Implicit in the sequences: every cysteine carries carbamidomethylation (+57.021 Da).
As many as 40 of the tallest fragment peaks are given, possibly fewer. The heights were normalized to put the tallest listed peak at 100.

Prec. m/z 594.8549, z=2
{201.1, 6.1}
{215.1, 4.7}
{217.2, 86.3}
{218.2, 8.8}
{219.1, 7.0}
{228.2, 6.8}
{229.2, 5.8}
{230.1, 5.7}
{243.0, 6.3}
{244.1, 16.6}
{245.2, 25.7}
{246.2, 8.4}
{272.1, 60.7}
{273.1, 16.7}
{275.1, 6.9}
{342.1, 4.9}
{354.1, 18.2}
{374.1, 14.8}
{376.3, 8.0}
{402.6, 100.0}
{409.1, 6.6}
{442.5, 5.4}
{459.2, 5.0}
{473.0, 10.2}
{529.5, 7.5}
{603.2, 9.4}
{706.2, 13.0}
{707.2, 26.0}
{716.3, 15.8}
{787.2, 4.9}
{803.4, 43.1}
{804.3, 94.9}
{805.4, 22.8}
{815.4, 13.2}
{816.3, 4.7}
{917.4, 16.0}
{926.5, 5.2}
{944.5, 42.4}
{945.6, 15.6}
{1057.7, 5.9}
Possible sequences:
1. MIEVLNLTKK [firm, 99%]
Precursor mass error: +0.4 ppm
Share of listed intensity explained: 35%
Backbone bonds with an ion: 7 of 9
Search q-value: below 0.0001
Protein match: Uncharacterized ABC transporter ATP-binding protein YybJ (yybJ, P37494)
Precursor neutral mass: 1187.695 Da
Assigned peaks: a2 at 217.2, b2 at 245.2, y2 at 275.1, b3 at 374.1, y3 at 376.3, b4 at 473.0, y9 2+ at 529.5, y5 at 603.2, y6 at 716.3, y7 at 815.4, y7 M+1 at 816.3, y8-H2O at 926.5, y8 at 944.5, y8 M+1 at 945.6, y9 at 1057.7

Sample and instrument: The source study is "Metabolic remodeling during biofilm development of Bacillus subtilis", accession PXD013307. Species: Bacillus subtilis subsp. subtilis NCIB 3610 = ATCC 6051 = DSM 10. The sample: strain: NCIB 3610; material: pellicle biofilm cells; time: 28 h. Proteolysis: trypsin. Fragmentation was carried out by HCD. Low-resolution MS/MS; allow 0.5 m/z on fragment masses.